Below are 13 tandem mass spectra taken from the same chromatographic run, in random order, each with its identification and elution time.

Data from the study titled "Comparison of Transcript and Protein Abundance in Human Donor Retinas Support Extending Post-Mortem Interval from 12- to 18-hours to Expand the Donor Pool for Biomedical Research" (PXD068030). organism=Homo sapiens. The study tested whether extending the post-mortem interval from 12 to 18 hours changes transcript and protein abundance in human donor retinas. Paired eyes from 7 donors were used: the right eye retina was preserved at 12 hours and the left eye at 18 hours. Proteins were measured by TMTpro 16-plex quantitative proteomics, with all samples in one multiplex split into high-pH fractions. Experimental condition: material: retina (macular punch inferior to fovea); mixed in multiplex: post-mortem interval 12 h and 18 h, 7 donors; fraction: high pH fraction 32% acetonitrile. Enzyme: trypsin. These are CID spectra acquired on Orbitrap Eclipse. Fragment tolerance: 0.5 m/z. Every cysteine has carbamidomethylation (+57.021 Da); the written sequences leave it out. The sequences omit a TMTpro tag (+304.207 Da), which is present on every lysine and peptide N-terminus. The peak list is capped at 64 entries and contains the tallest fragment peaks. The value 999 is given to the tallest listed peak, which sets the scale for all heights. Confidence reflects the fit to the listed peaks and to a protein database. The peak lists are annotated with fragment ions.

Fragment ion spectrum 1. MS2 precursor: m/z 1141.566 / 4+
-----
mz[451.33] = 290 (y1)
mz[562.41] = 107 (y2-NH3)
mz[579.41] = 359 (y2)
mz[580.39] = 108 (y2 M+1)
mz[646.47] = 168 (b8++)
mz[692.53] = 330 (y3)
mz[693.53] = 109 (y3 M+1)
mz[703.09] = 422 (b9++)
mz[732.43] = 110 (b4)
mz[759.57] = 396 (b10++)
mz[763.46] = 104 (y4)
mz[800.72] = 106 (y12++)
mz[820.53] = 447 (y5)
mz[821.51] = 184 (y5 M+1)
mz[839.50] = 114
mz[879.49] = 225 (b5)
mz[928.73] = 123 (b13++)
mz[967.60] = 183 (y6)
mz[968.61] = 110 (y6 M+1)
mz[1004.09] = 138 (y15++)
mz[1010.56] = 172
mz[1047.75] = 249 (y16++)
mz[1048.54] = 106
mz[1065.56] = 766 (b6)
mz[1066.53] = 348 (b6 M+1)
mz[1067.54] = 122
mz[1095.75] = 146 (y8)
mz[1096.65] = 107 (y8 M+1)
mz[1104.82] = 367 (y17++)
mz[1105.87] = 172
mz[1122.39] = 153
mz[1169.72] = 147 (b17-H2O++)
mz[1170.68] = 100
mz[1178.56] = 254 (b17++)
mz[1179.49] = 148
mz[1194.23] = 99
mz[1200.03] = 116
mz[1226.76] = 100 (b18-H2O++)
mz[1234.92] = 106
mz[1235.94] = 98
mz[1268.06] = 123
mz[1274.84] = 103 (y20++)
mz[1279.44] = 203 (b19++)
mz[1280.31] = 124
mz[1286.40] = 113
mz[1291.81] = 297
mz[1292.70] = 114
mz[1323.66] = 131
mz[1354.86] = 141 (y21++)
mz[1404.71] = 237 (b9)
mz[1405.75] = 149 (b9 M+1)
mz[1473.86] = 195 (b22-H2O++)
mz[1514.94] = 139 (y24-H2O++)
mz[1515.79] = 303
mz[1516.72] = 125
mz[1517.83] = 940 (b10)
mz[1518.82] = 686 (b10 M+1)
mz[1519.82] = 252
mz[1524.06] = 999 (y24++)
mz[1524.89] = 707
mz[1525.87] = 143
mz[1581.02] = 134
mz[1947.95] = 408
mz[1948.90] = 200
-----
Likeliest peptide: GELQM(ox)WPELLPQLCNLLNSEDYNTCEGAFGALQK
Confidence in the match: 99%
Other candidates: none found
tR = 117.8 min

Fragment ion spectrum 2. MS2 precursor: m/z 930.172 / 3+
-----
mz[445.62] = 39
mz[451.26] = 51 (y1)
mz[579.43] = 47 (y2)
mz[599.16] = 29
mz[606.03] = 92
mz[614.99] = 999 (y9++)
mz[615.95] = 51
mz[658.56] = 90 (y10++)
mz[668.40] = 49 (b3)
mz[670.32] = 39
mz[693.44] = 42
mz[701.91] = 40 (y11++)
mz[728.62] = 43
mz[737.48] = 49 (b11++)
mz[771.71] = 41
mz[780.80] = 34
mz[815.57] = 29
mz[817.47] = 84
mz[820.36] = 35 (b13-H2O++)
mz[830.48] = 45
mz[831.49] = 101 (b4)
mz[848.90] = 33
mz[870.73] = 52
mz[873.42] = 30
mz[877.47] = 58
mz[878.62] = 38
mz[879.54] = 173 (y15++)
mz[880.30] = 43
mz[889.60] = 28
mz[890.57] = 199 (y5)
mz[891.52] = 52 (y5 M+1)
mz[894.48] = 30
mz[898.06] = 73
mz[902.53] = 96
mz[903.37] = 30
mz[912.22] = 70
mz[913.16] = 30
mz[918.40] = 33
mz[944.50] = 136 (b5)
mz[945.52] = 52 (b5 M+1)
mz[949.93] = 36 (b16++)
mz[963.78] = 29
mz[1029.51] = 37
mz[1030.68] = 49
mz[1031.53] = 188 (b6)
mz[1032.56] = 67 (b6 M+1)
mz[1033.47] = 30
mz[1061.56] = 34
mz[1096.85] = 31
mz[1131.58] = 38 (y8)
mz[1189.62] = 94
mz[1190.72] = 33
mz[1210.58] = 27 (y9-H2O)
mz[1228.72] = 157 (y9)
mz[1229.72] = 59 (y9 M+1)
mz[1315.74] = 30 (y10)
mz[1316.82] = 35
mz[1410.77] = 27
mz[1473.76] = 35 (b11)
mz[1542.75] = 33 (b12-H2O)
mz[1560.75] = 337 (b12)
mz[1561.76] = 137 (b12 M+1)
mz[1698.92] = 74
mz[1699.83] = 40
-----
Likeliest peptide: SYLYLSPSGNSSPPGSPTLQK
Confidence in the match: 99%
Other candidates: none found
tR = 68.5 min

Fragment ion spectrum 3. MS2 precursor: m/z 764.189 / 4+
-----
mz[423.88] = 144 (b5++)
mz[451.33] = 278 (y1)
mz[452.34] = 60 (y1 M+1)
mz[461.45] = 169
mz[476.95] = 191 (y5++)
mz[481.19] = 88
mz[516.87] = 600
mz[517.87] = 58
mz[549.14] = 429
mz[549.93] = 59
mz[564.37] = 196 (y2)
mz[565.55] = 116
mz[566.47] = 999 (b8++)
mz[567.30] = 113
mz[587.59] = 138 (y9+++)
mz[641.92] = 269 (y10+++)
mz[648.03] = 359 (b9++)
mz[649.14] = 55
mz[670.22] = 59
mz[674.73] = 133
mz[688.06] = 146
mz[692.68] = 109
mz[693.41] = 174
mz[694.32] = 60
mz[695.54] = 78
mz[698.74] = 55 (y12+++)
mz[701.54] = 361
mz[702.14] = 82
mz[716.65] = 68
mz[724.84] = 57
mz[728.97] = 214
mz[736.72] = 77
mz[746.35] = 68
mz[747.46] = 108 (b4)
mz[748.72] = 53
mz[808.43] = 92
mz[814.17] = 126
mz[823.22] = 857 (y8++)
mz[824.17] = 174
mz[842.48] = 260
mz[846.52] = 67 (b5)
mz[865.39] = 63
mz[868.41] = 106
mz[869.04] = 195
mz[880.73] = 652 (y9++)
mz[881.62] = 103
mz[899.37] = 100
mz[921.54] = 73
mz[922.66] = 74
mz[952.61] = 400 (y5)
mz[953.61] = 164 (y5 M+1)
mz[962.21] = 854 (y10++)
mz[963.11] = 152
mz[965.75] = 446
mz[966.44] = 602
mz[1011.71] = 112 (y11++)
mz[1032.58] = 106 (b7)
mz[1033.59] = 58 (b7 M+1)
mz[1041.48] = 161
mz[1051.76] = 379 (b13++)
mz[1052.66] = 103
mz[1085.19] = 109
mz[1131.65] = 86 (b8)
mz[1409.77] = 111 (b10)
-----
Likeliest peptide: VTELVDAVYDPYKPYQLK
Confidence in the match: 99%
Other candidates: none found
tR = 87.3 min

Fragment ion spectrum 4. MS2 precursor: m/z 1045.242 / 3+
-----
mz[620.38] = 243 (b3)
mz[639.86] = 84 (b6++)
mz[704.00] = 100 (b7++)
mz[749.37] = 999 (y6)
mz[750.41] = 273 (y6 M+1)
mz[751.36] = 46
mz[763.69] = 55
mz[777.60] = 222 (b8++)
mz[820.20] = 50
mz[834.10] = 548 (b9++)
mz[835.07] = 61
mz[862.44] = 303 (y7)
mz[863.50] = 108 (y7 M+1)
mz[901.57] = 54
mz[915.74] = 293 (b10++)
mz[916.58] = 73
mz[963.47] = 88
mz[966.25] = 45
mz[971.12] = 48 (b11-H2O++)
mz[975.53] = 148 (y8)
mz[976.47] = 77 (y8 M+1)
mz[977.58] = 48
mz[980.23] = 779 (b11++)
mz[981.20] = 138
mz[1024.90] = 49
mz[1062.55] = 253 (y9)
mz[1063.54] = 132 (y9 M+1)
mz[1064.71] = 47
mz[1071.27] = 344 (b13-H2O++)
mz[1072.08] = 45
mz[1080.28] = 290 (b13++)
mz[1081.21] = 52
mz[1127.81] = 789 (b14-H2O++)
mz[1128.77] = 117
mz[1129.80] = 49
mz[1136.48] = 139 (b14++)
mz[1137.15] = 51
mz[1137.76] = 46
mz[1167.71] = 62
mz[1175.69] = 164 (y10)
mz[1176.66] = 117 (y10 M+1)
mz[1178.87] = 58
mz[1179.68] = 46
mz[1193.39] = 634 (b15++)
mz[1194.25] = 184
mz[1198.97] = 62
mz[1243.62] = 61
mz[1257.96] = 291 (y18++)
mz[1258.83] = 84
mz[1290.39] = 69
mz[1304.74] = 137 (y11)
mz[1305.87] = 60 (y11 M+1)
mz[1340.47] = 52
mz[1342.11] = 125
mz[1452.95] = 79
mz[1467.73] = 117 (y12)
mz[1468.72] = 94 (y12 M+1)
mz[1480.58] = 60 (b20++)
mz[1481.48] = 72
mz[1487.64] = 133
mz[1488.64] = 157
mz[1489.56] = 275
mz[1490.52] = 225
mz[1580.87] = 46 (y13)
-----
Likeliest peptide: SLDKPEQFLYELSLIPNFSER
Confidence in the match: 99%
Other candidates: none found
tR = 106.8 min

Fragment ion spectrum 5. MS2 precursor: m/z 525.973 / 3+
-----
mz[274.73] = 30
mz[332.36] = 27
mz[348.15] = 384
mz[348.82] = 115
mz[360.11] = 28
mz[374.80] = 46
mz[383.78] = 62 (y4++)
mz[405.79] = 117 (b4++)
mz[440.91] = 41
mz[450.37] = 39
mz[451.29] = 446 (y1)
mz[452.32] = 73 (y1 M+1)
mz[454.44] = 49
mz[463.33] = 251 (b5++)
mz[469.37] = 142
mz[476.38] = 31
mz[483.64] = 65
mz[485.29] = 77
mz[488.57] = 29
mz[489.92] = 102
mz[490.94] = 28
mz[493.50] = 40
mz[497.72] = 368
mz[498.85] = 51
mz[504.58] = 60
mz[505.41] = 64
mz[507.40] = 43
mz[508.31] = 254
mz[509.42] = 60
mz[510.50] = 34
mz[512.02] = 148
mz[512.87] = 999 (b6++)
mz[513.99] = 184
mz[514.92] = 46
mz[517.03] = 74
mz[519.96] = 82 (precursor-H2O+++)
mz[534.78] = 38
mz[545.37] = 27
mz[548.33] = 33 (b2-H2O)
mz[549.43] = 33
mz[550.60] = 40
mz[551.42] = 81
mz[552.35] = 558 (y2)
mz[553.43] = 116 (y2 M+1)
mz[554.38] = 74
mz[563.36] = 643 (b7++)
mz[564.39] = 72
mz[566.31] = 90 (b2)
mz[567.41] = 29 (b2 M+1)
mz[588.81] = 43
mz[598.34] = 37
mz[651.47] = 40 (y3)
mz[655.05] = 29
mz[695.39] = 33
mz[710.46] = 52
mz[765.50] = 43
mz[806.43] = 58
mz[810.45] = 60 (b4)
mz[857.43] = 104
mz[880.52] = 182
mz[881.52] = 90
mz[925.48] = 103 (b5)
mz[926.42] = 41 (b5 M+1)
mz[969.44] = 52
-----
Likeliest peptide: NFPFDVTK
Confidence in the match: 99%
Other candidates: none found
tR = 69.2 min

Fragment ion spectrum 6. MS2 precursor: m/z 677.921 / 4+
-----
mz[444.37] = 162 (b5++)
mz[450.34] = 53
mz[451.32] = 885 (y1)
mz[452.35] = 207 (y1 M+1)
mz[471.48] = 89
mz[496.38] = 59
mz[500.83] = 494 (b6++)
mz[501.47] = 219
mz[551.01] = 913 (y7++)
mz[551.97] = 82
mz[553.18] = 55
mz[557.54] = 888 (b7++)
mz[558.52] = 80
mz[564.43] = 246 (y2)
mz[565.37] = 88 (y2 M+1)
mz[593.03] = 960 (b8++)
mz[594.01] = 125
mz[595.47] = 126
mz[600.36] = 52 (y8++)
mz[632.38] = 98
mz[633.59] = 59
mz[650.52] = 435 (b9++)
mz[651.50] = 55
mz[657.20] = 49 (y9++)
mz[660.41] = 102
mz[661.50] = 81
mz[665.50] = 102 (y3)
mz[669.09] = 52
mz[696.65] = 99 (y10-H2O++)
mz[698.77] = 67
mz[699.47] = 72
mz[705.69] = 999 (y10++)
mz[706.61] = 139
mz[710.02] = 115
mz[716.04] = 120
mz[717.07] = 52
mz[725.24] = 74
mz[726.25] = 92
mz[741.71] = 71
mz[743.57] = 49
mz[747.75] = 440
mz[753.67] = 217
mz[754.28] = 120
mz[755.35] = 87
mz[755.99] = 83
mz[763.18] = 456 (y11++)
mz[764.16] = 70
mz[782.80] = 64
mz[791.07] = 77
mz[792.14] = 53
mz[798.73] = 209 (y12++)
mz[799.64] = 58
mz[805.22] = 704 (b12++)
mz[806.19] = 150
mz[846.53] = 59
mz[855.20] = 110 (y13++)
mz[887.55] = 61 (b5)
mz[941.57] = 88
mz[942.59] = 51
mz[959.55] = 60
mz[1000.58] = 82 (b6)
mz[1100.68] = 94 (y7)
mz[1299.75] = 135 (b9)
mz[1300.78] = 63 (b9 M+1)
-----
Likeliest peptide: LVNQQLLADPLVPPQLTIK
Confidence in the match: 99%
Other candidates: none found
tR = 96.3 min

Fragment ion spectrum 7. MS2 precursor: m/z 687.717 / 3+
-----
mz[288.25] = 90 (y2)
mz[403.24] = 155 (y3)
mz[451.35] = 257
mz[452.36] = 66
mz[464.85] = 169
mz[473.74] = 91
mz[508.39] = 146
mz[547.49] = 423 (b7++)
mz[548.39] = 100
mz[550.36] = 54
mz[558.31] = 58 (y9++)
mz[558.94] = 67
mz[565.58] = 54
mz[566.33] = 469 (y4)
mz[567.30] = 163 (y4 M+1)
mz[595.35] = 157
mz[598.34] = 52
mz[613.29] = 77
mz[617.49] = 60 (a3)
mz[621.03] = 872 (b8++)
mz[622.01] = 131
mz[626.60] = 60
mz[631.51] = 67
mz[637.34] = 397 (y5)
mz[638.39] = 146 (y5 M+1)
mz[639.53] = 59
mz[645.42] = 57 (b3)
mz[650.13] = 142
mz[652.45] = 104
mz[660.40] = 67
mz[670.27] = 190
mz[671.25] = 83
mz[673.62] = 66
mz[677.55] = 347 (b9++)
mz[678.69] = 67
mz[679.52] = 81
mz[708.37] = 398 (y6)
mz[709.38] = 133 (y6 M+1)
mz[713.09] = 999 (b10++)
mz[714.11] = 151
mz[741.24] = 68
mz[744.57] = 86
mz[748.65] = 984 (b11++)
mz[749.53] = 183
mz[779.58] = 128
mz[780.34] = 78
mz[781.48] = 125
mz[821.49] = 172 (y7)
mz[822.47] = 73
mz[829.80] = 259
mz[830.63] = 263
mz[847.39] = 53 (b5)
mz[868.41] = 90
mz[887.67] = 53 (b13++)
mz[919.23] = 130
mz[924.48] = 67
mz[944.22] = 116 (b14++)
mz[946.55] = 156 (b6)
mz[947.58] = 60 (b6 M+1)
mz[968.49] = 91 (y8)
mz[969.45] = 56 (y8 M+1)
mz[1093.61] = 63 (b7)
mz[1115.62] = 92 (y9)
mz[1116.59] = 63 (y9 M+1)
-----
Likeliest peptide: LINDSVFFLAAYDLR
Confidence in the match: 99%
Other candidates: none found
tR = 109.1 min

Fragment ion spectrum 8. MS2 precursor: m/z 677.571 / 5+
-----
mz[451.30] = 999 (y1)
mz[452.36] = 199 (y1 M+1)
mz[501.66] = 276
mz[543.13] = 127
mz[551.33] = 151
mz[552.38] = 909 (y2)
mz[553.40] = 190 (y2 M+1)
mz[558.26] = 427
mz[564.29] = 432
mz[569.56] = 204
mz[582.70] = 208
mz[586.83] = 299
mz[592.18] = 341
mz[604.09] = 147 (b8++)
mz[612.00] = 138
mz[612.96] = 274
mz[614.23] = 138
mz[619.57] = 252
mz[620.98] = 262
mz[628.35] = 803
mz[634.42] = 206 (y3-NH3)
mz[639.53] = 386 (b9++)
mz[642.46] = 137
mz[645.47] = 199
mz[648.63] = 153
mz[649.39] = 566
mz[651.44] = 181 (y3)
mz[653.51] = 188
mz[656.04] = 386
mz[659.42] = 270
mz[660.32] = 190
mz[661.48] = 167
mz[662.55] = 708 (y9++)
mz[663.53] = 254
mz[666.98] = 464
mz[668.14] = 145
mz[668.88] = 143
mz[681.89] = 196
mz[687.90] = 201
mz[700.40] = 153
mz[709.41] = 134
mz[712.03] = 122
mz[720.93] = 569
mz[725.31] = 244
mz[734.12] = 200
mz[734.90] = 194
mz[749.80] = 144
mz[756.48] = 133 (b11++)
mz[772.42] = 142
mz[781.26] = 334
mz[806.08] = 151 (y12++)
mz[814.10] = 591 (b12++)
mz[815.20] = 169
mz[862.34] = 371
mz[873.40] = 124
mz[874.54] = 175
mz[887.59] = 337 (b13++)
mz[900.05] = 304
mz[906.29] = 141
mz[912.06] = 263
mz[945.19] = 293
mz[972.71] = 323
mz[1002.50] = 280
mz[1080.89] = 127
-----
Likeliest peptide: VPTLLQHLASM(ox)DFSTVVSEEDLVTK
Confidence in the match: 99%
Other candidates: none found
tR = 104.9 min

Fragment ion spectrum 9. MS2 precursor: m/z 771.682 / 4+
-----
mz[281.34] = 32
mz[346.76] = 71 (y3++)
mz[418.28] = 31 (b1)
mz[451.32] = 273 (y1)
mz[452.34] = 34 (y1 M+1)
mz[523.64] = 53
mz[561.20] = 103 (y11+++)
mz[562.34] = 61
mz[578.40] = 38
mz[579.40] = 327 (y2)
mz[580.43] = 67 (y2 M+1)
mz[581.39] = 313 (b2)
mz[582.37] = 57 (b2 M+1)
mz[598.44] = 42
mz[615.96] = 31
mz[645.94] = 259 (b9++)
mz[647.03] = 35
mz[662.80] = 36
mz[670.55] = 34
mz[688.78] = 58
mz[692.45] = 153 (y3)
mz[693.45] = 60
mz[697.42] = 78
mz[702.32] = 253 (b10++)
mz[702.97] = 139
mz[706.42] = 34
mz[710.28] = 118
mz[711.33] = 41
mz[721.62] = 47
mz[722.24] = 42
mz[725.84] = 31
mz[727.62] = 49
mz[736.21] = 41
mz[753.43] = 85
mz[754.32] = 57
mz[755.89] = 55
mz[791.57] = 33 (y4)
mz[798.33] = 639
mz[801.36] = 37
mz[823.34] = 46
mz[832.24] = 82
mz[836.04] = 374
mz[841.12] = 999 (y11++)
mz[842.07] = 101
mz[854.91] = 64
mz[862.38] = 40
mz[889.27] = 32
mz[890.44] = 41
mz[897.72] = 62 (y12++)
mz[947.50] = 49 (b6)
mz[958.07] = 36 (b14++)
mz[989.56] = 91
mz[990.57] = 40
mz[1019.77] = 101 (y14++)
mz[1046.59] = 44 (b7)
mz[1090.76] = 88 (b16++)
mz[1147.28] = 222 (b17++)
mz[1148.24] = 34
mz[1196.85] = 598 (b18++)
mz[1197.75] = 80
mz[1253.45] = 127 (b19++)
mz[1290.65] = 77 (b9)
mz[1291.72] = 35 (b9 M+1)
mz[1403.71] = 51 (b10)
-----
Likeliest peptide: LYPPGDVDEIPEWVHQLVIQK
Confidence in the match: 99%
Other candidates: none found
tR = 104.0 min

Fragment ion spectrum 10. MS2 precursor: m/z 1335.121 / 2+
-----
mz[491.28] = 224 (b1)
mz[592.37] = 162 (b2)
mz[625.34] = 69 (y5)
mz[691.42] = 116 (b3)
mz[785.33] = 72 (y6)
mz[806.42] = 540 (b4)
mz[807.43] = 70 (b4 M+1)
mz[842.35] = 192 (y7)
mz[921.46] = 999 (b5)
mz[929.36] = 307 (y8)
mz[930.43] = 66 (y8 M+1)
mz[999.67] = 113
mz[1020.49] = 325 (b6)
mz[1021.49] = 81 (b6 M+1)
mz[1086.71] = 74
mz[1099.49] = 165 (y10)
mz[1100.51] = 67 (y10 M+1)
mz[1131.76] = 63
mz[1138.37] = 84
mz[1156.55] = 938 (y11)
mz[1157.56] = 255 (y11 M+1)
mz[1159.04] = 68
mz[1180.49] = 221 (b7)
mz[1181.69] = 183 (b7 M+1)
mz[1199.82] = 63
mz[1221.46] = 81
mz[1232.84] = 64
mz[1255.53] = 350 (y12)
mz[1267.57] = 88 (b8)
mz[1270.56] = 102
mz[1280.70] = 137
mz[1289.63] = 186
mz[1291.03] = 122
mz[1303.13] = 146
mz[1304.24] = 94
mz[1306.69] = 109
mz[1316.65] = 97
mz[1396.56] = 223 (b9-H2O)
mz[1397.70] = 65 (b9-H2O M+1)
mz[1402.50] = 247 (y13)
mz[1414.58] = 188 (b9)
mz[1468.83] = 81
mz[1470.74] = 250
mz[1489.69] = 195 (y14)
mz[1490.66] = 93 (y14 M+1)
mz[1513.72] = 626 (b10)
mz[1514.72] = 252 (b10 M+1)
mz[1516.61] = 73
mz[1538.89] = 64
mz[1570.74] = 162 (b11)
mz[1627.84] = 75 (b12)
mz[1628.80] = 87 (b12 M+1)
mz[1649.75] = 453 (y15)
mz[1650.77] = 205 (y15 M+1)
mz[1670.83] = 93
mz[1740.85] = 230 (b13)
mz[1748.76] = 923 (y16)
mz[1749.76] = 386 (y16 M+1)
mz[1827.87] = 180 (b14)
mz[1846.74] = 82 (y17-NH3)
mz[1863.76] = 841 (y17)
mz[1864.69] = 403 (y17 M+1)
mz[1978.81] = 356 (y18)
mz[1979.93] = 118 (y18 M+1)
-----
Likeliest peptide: WTVDDVCSFVGGLSGCGEYTR
Confidence in the match: 99%
Other candidates: none found
tR = 92.7 min

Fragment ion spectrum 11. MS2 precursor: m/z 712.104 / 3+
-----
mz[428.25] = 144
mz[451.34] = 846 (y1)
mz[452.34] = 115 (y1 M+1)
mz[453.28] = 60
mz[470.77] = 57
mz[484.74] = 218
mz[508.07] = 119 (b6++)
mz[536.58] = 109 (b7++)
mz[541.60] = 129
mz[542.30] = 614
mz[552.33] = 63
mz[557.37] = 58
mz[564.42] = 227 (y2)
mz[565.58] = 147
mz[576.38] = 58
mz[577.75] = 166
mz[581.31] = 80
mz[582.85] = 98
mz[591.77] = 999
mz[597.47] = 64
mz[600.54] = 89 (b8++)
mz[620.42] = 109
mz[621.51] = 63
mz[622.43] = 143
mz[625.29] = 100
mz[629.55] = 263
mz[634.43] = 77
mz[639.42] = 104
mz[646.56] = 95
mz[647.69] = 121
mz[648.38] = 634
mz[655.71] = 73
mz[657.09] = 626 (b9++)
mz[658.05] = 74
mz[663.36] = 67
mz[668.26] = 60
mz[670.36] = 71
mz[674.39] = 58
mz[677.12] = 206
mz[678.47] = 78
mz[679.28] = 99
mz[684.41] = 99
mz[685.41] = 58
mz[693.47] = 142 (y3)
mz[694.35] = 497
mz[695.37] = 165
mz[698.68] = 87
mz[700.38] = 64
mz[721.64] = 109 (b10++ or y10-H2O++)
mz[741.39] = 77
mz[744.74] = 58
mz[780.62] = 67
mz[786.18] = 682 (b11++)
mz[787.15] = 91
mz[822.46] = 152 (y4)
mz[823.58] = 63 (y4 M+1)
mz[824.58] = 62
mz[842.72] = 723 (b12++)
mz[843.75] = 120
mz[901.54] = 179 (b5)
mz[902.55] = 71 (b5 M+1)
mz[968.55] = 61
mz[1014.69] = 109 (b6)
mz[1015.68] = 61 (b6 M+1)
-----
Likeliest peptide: LEQLILGQLEELK
Confidence in the match: 99%
Other candidates: none found
tR = 114.4 min

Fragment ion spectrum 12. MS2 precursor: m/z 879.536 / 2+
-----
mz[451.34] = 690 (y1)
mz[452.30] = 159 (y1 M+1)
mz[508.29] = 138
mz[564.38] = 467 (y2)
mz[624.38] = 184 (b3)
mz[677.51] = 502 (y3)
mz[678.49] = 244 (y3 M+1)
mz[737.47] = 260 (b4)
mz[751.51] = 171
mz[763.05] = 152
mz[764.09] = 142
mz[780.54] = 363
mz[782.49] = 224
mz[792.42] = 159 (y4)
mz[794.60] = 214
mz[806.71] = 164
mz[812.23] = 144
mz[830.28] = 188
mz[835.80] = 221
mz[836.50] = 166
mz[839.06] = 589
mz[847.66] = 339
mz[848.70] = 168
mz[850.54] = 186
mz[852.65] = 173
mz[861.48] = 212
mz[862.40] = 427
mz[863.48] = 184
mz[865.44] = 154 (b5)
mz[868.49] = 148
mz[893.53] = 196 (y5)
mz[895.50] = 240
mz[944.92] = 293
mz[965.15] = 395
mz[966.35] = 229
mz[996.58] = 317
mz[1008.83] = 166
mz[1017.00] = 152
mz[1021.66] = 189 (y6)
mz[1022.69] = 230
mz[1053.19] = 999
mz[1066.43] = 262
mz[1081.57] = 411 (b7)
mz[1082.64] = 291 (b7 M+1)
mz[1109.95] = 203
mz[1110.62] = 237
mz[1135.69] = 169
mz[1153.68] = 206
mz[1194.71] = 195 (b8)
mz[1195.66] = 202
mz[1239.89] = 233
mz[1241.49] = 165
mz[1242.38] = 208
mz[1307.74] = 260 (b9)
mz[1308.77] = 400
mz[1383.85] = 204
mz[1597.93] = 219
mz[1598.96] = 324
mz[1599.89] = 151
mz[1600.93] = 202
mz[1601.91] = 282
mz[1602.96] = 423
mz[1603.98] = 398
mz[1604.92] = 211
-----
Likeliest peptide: ATFLQTDLLK
Confidence in the match: 99%
Other candidates: none found
tR = 77.5 min

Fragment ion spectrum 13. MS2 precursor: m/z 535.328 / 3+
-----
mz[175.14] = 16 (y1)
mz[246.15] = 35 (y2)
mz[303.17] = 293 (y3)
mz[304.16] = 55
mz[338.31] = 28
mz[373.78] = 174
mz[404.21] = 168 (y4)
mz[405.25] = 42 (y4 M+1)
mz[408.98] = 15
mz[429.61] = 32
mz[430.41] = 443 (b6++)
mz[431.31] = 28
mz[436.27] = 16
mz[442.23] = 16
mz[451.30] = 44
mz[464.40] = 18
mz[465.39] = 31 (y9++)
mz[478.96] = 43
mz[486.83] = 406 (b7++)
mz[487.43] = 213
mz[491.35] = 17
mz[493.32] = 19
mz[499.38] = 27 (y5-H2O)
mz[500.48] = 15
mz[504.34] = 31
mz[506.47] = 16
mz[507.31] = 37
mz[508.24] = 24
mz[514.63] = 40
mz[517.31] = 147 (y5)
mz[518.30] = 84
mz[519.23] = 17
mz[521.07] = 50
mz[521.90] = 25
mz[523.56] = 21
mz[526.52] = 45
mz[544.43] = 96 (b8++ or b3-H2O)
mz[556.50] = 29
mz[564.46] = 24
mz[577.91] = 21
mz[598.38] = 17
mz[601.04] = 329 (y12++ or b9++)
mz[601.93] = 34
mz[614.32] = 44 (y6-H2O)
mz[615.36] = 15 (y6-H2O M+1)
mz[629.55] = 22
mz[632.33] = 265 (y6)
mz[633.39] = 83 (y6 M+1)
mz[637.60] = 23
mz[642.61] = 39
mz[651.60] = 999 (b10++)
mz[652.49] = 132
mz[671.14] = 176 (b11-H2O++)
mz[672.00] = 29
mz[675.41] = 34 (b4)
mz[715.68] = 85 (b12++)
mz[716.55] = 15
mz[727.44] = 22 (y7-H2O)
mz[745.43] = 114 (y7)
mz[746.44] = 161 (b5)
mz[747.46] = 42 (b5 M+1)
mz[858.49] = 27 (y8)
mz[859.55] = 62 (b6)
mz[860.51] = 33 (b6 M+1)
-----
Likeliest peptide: VASIALLDLTGAR
Confidence in the match: 99%
Other candidates: none found
tR = 85.9 min